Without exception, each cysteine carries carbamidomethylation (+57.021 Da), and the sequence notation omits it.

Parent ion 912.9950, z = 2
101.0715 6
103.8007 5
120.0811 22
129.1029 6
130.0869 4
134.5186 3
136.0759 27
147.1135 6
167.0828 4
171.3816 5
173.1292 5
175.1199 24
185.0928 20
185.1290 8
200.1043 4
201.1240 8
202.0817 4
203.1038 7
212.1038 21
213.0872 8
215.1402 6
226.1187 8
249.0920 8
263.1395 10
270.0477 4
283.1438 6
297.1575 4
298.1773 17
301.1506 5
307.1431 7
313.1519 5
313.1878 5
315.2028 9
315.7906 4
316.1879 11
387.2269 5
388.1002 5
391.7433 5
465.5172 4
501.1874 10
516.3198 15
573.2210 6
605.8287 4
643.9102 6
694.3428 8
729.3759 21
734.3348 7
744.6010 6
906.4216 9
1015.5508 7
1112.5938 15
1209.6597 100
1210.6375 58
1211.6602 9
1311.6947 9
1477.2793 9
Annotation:
175.1199 y1 +R
516.3198 y4 +IVE
1015.5508 y9
1112.5938 y10 +P
1209.6597 y11 +P
203.1038 b2 +TT
316.1879 b3 +L
387.2269 b4 +A
185.0928 b2-H2O
298.1773 b3-H2O
283.1438 internal AQT-H2O
301.1506 internal AQT
313.1878 internal LAQ
101.0715 imm Q
Proposed peptides:
1) TTLAQTPPELAADIVER (confidence 99%)
Modified residues: none; Formula: C79H133N21O28; Calculated mass: 1823.9629 Da; Precursor mass error: +6.9 ppm; Explained intensity: 39%; Cleavages seen: 8 of 16; From protein: Cell shape-determining protein MreB (mreB, A0AA87NNX8); Precursor neutral mass: 1823.975 Da

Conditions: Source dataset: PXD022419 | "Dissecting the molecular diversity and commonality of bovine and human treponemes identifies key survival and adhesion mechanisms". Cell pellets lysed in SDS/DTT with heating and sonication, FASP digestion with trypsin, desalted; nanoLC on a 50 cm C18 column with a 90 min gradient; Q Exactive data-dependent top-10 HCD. Experimental condition: organism: Treponema sp. T19; material: cell pellet. The protein sample was treated with trypsin for digestion. Note that the instrument was Q Exactive.